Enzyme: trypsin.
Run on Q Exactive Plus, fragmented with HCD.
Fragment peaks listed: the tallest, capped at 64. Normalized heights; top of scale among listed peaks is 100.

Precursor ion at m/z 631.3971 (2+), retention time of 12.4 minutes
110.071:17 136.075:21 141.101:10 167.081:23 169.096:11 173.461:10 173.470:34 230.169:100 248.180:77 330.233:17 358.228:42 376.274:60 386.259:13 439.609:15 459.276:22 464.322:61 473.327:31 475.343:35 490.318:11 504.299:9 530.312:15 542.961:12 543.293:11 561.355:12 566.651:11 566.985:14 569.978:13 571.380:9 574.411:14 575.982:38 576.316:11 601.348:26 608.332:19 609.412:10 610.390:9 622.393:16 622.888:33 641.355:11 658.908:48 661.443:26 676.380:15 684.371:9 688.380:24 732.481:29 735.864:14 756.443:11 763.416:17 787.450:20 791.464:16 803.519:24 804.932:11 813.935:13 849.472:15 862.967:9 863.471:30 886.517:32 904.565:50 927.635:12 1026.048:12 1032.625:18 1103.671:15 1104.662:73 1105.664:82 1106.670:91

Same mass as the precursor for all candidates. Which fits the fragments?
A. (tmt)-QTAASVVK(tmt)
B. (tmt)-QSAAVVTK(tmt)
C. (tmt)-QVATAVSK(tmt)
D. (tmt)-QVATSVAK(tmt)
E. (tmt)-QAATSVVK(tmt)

Answer A: (tmt)-QTAASVVK(tmt). Ion types: b and y; matched: 14 for A, 4 for B, 4 for C, 4 for D and 10 for E.

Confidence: high
Fragment assignments:
ion	m/z
y1 +K(tmt)	376.274
y2 +V	475.343
y3 +V	574.411
y4 +S	661.443
y5 +A	732.481
y6 +A	803.519
y7 +T	904.565
b1 +(tmt)-Q	358.228
b2 +T	459.276
b3 +A	530.312
b4 +A	601.348
b5 +S	688.380
b6 +V	787.450
b7 +V	886.517
a1	330.233
parent-H2O^2	622.393
parent-NH3^2	622.888
whole tag	230.169